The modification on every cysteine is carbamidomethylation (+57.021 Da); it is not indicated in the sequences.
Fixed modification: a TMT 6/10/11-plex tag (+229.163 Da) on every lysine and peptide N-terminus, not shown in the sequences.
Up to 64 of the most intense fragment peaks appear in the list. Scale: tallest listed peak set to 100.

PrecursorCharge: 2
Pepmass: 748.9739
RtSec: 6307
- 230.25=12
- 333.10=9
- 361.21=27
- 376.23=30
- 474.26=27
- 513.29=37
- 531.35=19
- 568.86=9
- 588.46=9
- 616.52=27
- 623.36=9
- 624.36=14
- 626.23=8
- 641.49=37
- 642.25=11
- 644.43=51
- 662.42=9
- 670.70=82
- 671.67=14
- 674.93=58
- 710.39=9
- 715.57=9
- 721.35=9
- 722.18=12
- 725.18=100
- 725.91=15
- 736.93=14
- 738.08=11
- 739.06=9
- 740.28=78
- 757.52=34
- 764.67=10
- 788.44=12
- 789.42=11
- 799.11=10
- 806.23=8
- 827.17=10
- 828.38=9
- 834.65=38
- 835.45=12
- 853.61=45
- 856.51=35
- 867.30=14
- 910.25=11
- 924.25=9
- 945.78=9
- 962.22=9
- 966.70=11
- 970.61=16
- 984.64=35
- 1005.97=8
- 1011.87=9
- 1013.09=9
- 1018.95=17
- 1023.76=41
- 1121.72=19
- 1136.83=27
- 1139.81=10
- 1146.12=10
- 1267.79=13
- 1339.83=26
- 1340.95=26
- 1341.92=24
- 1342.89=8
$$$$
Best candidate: MLGILVQHK
Probability correct: 99%
Modified residues: only the fixed ones
Chemical formula: C63[13C]8H123N15[15N]2O15S
Theoretical neutral mass: 1495.9314 Da
Precursor mass error: +1.2 ppm
Backbone bonds with an ion: 8 of 8
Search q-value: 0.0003
Protein: D-glutamate cyclase, mitochondrial (DGLUCY, Q7Z3D6)
Residues: 571-579
Species: Homo sapiens
Ion assignments: 333.10 -> a1 | 361.21 -> b1 | 376.23 -> y1 | 474.26 -> b2 | 513.29 -> y2 | 531.35 -> b3 | 568.86 -> y8^2+ | 623.36 -> y3-H2O | 624.36 -> y3-NH3 | 641.49 -> y3 | 644.43 -> b4 | 740.28 -> p-H2O^2+ | 757.52 -> b5 | 853.61 -> y5 | 856.51 -> b6 | 966.70 -> y6 | 984.64 -> b7 | 1023.76 -> y7 | 1121.72 -> b8 | 1136.83 -> y8

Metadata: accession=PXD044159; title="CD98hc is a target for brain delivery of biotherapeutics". The specimen is from Homo sapiens. Digested with trypsin. Mass spectrometer: Orbitrap Fusion. Fragmentation method: CID. Fragment m/z values are accurate only to about 0.5.